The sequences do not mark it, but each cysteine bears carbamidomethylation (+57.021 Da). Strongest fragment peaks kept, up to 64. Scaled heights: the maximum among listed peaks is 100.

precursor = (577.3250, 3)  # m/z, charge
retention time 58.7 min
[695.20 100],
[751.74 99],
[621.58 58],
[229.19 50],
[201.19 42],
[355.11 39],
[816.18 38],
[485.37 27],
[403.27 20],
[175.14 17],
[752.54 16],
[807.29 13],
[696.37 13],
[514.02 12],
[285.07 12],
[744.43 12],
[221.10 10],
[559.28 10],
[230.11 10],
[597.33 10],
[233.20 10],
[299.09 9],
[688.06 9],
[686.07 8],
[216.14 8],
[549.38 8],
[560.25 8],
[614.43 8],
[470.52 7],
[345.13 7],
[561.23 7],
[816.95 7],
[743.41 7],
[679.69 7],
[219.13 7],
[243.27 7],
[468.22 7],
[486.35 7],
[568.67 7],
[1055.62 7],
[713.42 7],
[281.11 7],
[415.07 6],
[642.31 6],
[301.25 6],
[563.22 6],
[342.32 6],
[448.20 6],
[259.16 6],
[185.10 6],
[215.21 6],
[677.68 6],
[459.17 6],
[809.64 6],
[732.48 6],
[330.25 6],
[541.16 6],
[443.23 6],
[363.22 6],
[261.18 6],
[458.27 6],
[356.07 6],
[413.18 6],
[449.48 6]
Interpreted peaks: 175.14 y1; 485.37 y4; 614.43 y5; 713.42 y6; 470.52 y8++; 514.02 y9++; 621.58 y11++; 695.20 y12++; 751.74 y13++; 816.18 y14++; 229.19 b2; 342.32 b3; 597.33 y5-NH3; 686.07 y12-H2O++; 807.29 y14-H2O++; 201.19 a2; 559.28 b10++ or b5-NH3; 486.35 y4 13C
Possible identities:
- VEIFSQSLLVEPGRR [confident]
Monoisotopic mass: 1728.9523 Da | Error: +0.5 ppm | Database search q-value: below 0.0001 | Protein: Microtubule-associated protein (Mapt, A2A5Y6) | Location: 118-132 | Organism: Mus musculus | Order not fixed by the main ion series: S5-Q6, P12-R14

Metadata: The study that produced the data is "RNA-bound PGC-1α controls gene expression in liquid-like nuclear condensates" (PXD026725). Species of origin: Mus musculus. The study asks how the C-terminal domain of the transcriptional coactivator PGC-1α binds RNA and assembles protein complexes in muscle cells. Recombinant His-tagged PGC-1α CTD was used to pull down interacting proteins from C2C12 myotube nuclear extracts, with or without RNase treatment, against no-bait controls; TMT proteomics was also performed. The peptides result from digestion with trypsin. The fragment scans are low resolution (about ±0.5 m/z).